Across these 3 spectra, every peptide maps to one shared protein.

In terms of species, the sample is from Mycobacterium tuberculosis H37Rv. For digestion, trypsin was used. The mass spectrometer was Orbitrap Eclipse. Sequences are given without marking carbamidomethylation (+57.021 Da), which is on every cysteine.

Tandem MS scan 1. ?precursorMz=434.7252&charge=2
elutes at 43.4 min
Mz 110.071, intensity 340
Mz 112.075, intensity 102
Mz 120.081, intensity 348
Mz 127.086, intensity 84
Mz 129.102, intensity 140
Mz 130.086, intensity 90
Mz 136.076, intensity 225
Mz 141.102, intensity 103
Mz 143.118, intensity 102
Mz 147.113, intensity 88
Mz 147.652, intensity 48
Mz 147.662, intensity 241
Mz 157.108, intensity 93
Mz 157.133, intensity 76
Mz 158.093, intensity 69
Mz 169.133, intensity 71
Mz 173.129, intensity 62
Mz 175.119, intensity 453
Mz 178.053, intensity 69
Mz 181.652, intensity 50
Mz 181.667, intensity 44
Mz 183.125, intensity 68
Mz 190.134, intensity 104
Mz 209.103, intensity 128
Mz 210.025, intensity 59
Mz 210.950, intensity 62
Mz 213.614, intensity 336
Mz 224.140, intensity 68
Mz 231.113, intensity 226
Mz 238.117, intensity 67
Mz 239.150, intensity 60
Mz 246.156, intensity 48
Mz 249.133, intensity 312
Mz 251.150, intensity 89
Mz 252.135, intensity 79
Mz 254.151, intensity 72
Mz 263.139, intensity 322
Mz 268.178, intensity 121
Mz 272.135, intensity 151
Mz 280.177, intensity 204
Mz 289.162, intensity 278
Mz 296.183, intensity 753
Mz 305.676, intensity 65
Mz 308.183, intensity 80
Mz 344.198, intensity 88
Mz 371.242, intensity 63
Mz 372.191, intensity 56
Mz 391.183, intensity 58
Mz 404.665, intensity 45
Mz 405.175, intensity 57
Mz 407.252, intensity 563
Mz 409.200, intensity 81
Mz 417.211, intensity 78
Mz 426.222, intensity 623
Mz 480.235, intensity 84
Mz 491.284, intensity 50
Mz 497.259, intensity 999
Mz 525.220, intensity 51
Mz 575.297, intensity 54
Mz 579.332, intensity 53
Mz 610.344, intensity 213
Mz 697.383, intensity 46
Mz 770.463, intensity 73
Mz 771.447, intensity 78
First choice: [-17.0265]-QFIAHNR
Reliability: near certain, 99%
Other contenders: nothing close
Fragment ions:
175.119 → y1 +R
289.162 → y2 +N
426.222 → y3 +H
497.259 → y4 +A
249.133 → y4^2+
610.344 → y5 +I
305.676 → y5^2+
372.191 → b3 +[-17.0265]-QFI
157.108 → y1-18
158.093 → y1-17
272.135 → y2-17
480.235 → y4-17
231.113 → a2
344.198 → a3
209.103 → internal AH
110.071 → H immonium
120.081 → F immonium

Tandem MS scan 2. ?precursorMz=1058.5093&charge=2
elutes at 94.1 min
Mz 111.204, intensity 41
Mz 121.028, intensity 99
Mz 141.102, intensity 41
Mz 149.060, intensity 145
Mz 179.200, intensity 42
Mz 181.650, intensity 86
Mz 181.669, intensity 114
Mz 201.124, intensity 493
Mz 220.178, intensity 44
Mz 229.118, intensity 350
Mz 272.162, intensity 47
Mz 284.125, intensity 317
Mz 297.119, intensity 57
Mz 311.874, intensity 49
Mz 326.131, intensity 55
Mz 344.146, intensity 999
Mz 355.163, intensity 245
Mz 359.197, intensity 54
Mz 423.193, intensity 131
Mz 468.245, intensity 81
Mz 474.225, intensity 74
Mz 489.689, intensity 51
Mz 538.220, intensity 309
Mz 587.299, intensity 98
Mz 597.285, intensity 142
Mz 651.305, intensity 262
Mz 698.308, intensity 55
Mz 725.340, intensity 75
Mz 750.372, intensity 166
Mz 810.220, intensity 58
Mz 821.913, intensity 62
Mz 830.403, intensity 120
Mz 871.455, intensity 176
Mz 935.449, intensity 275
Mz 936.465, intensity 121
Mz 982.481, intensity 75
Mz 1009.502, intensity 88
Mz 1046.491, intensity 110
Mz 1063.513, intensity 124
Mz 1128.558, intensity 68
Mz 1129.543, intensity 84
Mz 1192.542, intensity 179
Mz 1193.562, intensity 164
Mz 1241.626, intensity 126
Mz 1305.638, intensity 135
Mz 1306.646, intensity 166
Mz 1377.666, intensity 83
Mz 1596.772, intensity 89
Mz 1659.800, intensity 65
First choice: DLDLPADALEQGQVIDM[+15.9949]EK
Reliability: near certain, 99%
Other contenders: nothing close
Fragment ions:
423.193 → y3 +M[+15.9949]EK
538.220 → y4 +D
651.305 → y5 +I
750.372 → y6 +V
935.449 → y8 +GQ
1063.513 → y9 +Q
1305.638 → y11 +LE
1659.800 → y15
830.403 → y15^2+
229.118 → b2 +DL
344.146 → b3 +D
871.455 → y8-64
1046.491 → y9-17
1128.558 → y10-64
201.124 → a2
284.125 → internal PAD
355.163 → internal PADA
468.245 → internal PADAL
597.285 → internal PADALE
1306.646 → y11 isotope

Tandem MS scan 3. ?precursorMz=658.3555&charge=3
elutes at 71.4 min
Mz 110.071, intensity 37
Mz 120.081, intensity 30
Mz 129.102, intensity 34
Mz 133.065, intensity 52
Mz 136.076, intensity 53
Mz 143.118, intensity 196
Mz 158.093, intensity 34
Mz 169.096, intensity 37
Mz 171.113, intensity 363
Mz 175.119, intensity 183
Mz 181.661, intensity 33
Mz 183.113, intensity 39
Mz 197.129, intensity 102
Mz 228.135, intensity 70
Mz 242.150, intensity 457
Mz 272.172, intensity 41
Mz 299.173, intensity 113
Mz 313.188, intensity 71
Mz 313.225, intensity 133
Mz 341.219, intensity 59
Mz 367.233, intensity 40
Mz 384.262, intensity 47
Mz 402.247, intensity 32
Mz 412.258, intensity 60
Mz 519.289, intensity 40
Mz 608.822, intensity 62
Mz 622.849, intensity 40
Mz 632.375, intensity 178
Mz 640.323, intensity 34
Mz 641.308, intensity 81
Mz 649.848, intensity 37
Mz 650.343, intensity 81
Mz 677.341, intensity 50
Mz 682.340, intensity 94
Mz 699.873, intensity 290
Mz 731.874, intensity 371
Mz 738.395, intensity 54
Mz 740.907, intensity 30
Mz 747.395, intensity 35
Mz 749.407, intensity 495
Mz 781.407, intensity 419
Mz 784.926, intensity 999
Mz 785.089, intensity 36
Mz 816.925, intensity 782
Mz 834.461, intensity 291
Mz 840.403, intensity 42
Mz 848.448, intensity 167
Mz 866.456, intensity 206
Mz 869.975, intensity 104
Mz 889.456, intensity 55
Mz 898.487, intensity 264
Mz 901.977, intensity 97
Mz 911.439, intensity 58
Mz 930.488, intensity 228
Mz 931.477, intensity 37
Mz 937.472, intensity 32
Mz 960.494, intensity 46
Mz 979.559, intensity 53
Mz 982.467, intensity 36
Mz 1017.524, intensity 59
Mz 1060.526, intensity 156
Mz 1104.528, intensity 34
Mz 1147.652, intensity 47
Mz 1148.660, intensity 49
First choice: LGAVAVVM[+15.9949]RPDTDLSASVR
Reliability: near certain, 99%
Other contenders: nothing close
Fragment ions:
175.119 → y1 +R
519.289 → y5
632.375 → y6 +L
747.395 → y7 +D
848.448 → y8 +T
1060.526 → y10 +PD
608.822 → y11^2+ +R
682.340 → y12^2+ +M[+15.9949]
731.874 → y13^2+ +V
781.407 → y14^2+ +V
816.925 → y15^2+ +A
866.456 → y16^2+ +V
901.977 → y17^2+ +A
930.488 → y18^2+ +G
171.113 → b2 +LG
242.150 → b3 +A
341.219 → b4 +V
412.258 → b5 +A
158.093 → y1-17
650.343 → y12-64^2+
699.873 → y13-64^2+
749.407 → y14-64^2+
784.926 → y15-64^2+
834.461 → y16-64^2+
869.975 → y17-64^2+
898.487 → y18-64^2+
143.118 → a2
313.225 → a4
384.262 → a5
228.135 → internal GAV
299.173 → internal GAVA

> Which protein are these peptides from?
Possible bifunctional enzyme long-chain acyl-CoA synthase and lipase (Rv1683, O33185).

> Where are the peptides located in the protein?
QFIAHNR (273-279), LGAVAVVMRPDTDLSASVR (521-539), DLDLPADALEQGQVIDMEK (573-591).

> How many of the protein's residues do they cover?
Sequence coverage: 45/999 residues, 5%.